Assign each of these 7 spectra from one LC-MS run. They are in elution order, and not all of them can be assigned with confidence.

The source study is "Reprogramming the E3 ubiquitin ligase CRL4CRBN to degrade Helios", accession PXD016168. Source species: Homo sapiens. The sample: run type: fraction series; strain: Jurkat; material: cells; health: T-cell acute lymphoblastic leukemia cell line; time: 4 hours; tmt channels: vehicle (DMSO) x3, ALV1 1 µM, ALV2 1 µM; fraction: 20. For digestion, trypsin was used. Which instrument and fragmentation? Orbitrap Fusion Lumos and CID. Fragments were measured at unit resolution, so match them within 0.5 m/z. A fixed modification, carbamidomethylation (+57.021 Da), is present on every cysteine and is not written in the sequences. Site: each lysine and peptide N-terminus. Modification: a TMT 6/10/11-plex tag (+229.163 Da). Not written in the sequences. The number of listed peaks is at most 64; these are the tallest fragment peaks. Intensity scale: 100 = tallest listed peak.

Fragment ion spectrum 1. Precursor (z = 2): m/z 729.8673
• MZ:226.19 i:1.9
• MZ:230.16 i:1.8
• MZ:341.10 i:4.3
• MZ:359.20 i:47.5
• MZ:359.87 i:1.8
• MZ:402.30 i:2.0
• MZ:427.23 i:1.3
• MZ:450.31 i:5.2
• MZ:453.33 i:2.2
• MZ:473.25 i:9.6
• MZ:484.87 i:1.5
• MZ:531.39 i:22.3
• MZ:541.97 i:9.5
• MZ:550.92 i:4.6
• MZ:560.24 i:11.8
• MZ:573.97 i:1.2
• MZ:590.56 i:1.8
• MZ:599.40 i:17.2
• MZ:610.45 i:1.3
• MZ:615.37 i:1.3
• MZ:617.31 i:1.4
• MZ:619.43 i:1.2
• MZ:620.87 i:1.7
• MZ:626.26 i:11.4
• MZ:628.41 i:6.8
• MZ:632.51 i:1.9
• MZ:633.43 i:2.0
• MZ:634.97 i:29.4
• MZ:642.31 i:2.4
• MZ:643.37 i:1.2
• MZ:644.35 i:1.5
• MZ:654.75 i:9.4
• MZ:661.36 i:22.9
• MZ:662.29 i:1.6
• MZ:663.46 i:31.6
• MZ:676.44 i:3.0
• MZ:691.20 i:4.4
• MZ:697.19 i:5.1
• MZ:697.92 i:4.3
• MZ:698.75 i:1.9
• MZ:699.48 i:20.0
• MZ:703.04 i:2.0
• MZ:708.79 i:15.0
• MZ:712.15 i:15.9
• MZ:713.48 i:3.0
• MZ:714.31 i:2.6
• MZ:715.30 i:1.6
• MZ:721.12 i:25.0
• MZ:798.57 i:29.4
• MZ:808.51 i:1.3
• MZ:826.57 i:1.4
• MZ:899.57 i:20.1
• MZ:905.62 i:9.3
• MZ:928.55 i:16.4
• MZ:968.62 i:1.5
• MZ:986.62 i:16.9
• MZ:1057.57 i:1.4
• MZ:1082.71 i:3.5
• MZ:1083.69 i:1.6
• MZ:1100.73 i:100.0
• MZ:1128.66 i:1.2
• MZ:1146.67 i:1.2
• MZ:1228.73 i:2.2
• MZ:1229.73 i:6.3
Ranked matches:
#1 ATEPVATSNPAGD (prob. 99%)
Modifications: only the fixed ones
Chemical formula: C58[13C]4H100N15[15N]O24
Theoretical neutral mass: 1457.7201 Da
Cleavages seen: 6 of 12
From protein: Inverted formin-2 (INF2, Q27J81)
Residues whose order the peaks leave open: A1-E3, V5-A6, P10-D13
What each peak is:
y4	359.20
y5	473.25
y6	560.24
y7	661.36
y10	928.55
b3	531.39
b4	628.41
b6	798.57
b7	899.57
b8	986.62
b9	1100.73
y4-H2O	341.10
b9-H2O	1082.71
a5	699.48
prec-H2O++	721.12
y7 isotope	662.29

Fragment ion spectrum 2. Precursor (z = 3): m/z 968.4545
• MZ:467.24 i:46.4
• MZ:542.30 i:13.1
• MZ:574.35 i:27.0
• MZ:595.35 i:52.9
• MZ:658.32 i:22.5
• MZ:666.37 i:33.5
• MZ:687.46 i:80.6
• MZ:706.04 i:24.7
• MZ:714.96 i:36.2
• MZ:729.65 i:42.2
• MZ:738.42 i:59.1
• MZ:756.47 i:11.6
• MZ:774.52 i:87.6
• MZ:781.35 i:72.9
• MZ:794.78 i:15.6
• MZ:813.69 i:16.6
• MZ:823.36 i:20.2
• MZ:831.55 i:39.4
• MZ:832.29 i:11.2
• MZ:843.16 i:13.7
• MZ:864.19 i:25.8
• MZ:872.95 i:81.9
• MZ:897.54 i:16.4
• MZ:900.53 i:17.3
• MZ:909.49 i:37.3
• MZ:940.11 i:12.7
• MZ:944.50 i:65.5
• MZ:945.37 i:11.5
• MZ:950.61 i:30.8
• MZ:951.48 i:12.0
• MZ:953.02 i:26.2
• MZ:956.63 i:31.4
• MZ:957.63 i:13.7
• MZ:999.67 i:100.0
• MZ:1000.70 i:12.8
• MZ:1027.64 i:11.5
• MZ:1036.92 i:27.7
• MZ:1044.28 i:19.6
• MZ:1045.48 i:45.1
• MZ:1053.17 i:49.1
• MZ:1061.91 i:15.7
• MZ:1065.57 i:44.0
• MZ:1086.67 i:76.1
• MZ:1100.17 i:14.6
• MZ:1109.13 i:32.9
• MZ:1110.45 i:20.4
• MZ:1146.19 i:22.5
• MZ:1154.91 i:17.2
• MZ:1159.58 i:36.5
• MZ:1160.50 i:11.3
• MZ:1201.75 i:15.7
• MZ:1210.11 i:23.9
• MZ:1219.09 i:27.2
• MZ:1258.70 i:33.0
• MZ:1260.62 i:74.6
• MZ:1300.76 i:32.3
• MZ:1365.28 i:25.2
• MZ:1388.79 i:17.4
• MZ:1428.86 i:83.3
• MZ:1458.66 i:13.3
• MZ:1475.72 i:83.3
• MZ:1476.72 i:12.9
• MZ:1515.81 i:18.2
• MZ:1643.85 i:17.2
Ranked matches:
#1 SQELSGPASN[Deamidated]GGISQTNTYDAQYER (prob. 95%)
Modifications: deamidation on N10
Chemical formula: C118[13C]4H188N33[15N]O48
Theoretical neutral mass: 2902.3420 Da
Cleavages seen: 21 of 24
From protein: Ankyrin repeat domain-containing protein 13A (ANKRD13A, Q8IZ07)
Residues whose order the peaks leave open: S1-E3, P7-A8
What each peak is:
y3	467.24
y4	595.35
y5	666.37
y6	781.35
y7	944.50
y8	1045.48
y9	1159.58
y10	1260.62
y11	1388.79
y12	1475.72
y12++	738.42
y13++	794.78
y14++	823.36
y16++	909.49
y17++	953.02
y19++	1036.92
y20++	1065.57
y21++	1109.13
b3	574.35
b4	687.46
b5	774.52
b6	831.55
b8	999.67
b9	1086.67
b10	1201.75
b11	1258.70
b12++	658.32
b13	1428.86
b13++	714.96
b14	1515.81
b15	1643.85
b16++	872.95
b22++	1219.09
b23++	1300.76
b24++	1365.28
y12-NH3	1458.66
y15-H2O++	843.16
y21-H2O++	1100.17
b5-H2O	756.47
b13-H2O++	706.04
b15-H2O++	813.69
b16-H2O++	864.19
b19-H2O++	1053.17
b21-H2O++	1146.19
b22-H2O++	1210.11
a7 or y16-H2O++	900.53
y7 isotope	945.37
b8 isotope	1000.70
y9 isotope	1160.50
y12 isotope	1476.72

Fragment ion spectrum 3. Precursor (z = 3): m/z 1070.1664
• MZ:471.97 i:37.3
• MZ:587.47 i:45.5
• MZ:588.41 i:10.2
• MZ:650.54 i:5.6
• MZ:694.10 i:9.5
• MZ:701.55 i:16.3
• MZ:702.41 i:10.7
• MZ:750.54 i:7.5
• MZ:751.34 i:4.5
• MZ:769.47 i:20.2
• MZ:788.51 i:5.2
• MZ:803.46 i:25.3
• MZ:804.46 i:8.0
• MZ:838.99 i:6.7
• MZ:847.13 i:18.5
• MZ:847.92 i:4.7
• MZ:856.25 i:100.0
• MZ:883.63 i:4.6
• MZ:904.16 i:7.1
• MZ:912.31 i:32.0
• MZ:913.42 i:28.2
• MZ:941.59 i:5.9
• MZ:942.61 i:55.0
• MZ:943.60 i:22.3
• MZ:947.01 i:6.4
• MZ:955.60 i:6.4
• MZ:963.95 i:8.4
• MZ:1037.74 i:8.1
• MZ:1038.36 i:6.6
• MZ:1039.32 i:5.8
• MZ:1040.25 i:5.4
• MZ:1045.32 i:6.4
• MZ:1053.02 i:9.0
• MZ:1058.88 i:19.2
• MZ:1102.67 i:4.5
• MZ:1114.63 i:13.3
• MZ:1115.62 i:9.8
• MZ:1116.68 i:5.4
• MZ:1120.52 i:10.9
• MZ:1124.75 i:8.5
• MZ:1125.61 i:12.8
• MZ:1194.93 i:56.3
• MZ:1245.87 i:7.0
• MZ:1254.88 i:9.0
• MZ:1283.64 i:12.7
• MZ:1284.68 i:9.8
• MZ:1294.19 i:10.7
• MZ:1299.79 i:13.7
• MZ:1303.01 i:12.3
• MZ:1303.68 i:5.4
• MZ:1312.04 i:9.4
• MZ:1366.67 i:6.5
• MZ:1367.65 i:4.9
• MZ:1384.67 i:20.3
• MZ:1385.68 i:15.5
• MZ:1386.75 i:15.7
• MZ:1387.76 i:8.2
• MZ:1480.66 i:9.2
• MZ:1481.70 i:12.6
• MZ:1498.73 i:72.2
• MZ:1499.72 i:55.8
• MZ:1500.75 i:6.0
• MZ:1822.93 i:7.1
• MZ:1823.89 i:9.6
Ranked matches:
#1 NDQDTW[Oxidation]DYTNPNLSGQGDPGSNPNK (prob. 70%)
What each peak is:
y3	587.47
y4	701.55
y5	788.51
y7	942.61
y7++	471.97
y9	1114.63
y11	1299.79
y11++	650.54
y12	1386.75
y12++	694.10
y13++	750.54
y15++	856.25
y17++	963.95
y18++	1045.32
b5	803.46
b7	1120.52
b8	1283.64
b9	1384.67
b10	1498.73
b13	1822.93
b13++	912.31
b14++	955.60
b21++	1254.88
y16-H2O++	904.16
b10-H2O	1480.66
b10-NH3	1481.70
y22++ or b22++	1312.04
y3 isotope	588.41
b5 isotope	804.46
y7 isotope	943.60
y9 isotope	1115.62
b8 isotope	1284.68
b9 isotope	1385.68
y12 isotope	1387.76
b10 isotope	1499.72
b13 isotope	1823.89

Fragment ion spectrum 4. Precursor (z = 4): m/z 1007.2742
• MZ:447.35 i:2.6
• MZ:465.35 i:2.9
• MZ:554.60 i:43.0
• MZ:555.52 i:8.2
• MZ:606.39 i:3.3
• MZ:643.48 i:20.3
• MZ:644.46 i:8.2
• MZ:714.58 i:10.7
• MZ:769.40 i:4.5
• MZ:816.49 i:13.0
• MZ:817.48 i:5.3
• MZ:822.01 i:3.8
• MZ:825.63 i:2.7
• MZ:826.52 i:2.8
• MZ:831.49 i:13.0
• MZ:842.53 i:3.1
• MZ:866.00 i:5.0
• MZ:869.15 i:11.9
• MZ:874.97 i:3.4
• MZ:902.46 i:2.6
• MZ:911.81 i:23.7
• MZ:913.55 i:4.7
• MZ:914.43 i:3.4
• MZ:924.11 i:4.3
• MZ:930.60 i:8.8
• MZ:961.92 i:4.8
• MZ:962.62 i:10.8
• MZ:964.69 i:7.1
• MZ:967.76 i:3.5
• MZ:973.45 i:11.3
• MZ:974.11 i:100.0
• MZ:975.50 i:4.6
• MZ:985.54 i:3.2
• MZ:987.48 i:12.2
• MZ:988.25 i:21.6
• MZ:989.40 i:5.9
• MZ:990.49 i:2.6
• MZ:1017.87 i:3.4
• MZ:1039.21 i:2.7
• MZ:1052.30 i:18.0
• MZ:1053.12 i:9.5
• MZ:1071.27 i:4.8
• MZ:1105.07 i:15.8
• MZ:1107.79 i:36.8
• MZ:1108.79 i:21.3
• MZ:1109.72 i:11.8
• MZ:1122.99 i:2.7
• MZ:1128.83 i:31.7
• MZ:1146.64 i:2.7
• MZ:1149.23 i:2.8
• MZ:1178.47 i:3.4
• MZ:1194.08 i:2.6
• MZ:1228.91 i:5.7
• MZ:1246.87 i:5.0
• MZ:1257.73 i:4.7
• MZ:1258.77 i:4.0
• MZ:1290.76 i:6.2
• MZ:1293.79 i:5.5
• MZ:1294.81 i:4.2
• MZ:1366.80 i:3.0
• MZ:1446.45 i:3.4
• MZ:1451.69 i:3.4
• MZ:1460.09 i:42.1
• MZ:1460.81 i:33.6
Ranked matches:
#1 LASAEDSAPADKDEDEPPGHLQGEPPAQAPVAK isolated at M+1 (prob. 98%)
Modifications: only the fixed ones
Chemical formula: C166[13C]12H281N42[15N]3O60
Theoretical neutral mass: 4024.0634 Da
Cleavages seen: 12 of 32
From protein: Coiled-coil and C2 domain-containing protein 1B (CC2D1B, Q5T0F9)
Residues whose order the peaks leave open: L1-D6, S7-D11, K12-D15, P17-H20, G23-E24, P25-A27, P30-V31, A32-K33
What each peak is:
y2	447.35
y4	643.48
y5	714.58
y6	842.53
y9	1107.79
y9++	554.60
y11	1293.79
b6	816.49
b11	1257.73
b15++	987.48
b16++	1052.30
b20+++	831.49
b21+++	869.15
b22++	1366.80
b22+++	911.81
b24++	1460.09
y4 isotope	644.46
b6 isotope	817.48
y9 isotope	1108.79
b11 isotope	1258.77
y11 isotope	1294.81

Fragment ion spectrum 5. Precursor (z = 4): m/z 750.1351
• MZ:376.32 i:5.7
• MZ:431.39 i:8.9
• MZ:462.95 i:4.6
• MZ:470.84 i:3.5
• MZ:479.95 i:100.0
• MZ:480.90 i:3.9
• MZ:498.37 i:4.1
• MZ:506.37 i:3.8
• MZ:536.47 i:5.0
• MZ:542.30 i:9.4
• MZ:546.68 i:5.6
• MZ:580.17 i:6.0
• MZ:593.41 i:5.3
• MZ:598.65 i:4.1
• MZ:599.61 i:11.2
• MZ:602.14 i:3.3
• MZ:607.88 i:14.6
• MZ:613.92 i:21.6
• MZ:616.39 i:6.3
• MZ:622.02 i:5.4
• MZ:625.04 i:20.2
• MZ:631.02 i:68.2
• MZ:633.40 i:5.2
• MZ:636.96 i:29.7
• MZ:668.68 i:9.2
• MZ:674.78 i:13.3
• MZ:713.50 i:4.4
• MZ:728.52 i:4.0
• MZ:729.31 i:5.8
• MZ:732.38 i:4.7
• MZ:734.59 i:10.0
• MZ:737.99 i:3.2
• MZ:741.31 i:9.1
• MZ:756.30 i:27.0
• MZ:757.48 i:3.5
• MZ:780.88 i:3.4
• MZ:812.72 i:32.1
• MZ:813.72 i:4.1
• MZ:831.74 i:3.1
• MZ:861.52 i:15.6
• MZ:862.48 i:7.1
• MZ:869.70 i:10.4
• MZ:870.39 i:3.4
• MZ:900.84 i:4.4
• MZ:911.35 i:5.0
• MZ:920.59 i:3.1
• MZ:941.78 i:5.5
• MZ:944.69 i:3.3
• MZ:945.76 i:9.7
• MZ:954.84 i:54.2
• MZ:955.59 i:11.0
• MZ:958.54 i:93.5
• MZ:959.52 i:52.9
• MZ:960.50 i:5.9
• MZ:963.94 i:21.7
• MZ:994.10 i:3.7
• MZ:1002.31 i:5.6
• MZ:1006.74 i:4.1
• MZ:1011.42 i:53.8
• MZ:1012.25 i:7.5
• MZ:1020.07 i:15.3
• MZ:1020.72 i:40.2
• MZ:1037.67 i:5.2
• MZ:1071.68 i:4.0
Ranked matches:
#1 LSYPPHSVSPTDINTSLPPMSSFHR isolated at M+1 (prob. 90%)
#2 LSYPPHSVSPTDIN[Deamidated]TSLPPMSSFHR (prob. 5%)
The 1 Da shift has two readings: isotope or deamidation.
Modifications: only the fixed ones
Chemical formula: C131[13C]4H207N34[15N]O40S
Theoretical neutral mass: 2995.5065 Da
Cleavages seen: 9 of 24
From protein: Transcription factor 12 (TCF12, Q99081)
Residues whose order the peaks leave open: L1-Y3, P4-S9, P10-D12, T15-S16, P19-M20, S21-R25
What each peak is under the best match:
y5	633.40
y7	861.52
y7++	431.39
y8	958.54
y8++	479.95
y9	1071.68
b3	593.41
b9++	599.61
b12++	756.30
b13++	812.72
b14++	869.70
b16++	963.94
b17++	1020.07
y5-NH3	616.39
b16-H2O++	954.84
b7 or b17-H2O++	1011.42
y7 isotope	862.48
y8 isotope	959.52

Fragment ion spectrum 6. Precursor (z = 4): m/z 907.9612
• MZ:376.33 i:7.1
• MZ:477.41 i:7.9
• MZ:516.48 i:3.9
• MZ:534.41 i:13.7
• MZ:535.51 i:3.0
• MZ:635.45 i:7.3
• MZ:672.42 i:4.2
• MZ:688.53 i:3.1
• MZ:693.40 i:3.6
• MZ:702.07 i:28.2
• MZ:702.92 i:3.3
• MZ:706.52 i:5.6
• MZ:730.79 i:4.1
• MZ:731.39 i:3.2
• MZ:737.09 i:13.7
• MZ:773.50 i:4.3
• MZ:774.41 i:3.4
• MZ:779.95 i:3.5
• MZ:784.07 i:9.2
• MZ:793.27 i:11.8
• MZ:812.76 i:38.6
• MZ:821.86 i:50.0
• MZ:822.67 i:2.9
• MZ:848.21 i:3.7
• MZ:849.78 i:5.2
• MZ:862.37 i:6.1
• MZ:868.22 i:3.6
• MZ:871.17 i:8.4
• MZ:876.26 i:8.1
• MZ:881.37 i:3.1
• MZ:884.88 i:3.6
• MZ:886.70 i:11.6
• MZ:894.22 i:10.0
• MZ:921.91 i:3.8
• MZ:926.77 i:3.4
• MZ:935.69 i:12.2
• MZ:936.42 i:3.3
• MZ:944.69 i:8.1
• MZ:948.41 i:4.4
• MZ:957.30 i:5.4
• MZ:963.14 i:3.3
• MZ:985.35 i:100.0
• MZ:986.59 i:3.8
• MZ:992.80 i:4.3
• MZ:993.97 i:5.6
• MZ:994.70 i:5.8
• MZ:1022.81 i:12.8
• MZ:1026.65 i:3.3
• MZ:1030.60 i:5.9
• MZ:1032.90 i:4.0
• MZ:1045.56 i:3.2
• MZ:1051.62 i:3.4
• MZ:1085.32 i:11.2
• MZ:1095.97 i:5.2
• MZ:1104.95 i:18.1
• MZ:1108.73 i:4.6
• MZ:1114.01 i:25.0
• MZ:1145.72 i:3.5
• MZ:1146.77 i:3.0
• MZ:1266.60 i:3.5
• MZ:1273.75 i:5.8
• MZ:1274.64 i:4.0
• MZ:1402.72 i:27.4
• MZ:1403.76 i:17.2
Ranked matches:
#1 VIETTEQDQEPSEATVGN[Deamidated]GEVTLTYATGTK isolated at M+1 (prob. 90%)
Modifications: deamidation on N18
Chemical formula: C149[13C]8H253N35[15N]2O60
Theoretical neutral mass: 3626.8093 Da
Cleavages seen: 16 of 29
From protein: Nuclear factor NF-kappa-B p105 subunit (NFKB1, P19838)
Residues whose order the peaks leave open: V1-T4, E6-Q7, P11-A14, N18-G19, E20-Y25
What each peak is:
y1	376.33
y2	477.41
y3	534.41
y4	635.45
y5	706.52
y13++	793.27
y14++	821.86
y15++	871.17
y20++	1114.01
b4	672.42
b5	773.50
b7	1030.60
b8	1145.72
b9	1273.75
b10	1402.72
b10++	702.07
b14++	894.22
b15++	944.69
b17++	1022.81
b19++	1108.73
y5-H2O	688.53
b15-H2O++	935.69
b16-H2O++	985.35
y3 isotope	535.51
b8 isotope	1146.77
b9 isotope	1274.64
b10 isotope	1403.76

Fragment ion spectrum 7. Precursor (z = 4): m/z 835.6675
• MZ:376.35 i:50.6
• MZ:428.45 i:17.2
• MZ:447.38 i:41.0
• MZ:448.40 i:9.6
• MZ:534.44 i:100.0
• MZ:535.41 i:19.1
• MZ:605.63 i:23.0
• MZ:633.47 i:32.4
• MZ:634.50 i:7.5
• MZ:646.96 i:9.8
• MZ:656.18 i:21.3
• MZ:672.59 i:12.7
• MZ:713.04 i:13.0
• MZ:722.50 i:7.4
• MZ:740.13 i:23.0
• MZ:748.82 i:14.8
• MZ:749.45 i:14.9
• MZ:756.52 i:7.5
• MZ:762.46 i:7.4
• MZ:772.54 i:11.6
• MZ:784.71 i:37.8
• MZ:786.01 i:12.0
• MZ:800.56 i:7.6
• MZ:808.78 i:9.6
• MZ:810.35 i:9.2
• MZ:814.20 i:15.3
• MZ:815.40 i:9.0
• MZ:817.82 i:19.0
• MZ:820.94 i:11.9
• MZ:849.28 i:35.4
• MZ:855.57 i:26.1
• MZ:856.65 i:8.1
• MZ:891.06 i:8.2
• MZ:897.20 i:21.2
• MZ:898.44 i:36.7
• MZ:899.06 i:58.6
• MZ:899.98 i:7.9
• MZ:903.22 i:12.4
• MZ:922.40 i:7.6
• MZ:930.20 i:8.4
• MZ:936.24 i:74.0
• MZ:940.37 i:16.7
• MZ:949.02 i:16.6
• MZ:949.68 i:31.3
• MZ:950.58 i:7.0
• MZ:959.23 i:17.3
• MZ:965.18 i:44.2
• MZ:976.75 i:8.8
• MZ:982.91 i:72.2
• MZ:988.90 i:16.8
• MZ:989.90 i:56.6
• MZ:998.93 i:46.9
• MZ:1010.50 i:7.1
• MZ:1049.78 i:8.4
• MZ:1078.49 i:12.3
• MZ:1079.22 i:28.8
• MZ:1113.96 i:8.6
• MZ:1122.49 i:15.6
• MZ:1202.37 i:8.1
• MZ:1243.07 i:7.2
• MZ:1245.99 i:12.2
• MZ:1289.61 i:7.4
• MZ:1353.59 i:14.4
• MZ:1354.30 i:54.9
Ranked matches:
#1 HFIEVPEGATWAEVTVCSCSSEVSAK isolated at M+1 (prob. 99%)
Modifications: only the fixed ones
Chemical formula: C140[13C]8H230N34[15N]2O47S2
Theoretical neutral mass: 3337.6365 Da
Cleavages seen: 18 of 25
From protein: Tripeptidyl-peptidase 2 (TPP2, P29144)
Residues whose order the peaks leave open: H1-E4, P6-A9, C17-S18
What each peak is:
y1	376.35
y2	447.38
y3	534.44
y4	633.47
y5	762.46
y10++	672.59
y12++	772.54
y15++	922.40
y21++	1243.07
b4	756.52
b5	855.57
b5++	428.45
b9++	605.63
b10++	656.18
b12++	784.71
b13++	849.28
b14++	898.44
b15++	949.02
b16++	998.93
b18++	1122.49
b19++	1202.37
b20++	1245.99
b22++	1353.59
y2 isotope	448.40
y3 isotope	535.41
y4 isotope	634.50
b5 isotope	856.65